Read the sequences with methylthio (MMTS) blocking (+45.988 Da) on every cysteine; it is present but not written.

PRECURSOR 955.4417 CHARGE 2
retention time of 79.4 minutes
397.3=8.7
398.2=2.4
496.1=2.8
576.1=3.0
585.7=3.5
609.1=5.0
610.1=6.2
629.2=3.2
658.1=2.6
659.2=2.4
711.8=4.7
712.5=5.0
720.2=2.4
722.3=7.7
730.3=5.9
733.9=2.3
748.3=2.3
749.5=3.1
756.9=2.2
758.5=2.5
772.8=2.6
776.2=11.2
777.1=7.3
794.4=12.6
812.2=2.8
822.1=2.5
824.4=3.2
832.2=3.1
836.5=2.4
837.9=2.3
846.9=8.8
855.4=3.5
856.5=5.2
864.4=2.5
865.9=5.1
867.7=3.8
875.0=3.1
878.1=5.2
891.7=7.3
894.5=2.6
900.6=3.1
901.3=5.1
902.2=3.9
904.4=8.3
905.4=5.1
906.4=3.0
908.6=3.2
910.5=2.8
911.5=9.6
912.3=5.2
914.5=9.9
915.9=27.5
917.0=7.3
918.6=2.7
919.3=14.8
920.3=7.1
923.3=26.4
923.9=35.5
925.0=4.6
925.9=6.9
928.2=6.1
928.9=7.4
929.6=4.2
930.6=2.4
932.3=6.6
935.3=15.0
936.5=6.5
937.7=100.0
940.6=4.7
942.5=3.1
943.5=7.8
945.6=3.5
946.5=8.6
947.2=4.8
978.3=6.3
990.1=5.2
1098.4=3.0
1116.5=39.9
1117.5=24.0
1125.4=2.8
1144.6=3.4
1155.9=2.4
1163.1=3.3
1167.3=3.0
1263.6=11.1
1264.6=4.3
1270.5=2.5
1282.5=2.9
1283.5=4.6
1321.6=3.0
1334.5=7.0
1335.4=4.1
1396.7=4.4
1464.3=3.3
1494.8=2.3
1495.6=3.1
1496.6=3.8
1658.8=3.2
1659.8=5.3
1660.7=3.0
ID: TPM[Oxidation]TEAM[Oxidation]PPTVLAEICK (confidence 0.99)
Modified residues: oxidation on M3 and oxidation on M7; Bonds covered: 5 of 16; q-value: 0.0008; Observed mass: 1908.869 Da; Stretches of unproven order: T1-E5, P8-V11, A13-K17
Marked peaks:
- y5, 609.1
- y6, 722.3
- y10, 1116.5
- y11, 1263.6
- b5, 576.1
- b7, 794.4
- y8-H2O, 904.4
- b6-H2O, 629.2
- b7-H2O, 776.2
- b12-H2O, 1283.5
- precursor-H2O^2, 946.5
- b7-H2O M+1, 777.1
- y10 M+1, 1117.5
- y11 M+1, 1264.6

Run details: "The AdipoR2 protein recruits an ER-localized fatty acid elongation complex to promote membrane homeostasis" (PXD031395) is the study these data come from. Organisms in this study: Caenorhabditis elegans and Homo sapiens. Experimental condition: material: whole worms; genotype: HA::PAQR-2 (endogenous tag); extract: anti-HA immunoprecipitate; method: Orbitrap Fusion, CID ion trap. Digest: trypsin. The experiment used CID for fragmentation. Fragments were measured at unit resolution, so match them within 0.5 m/z.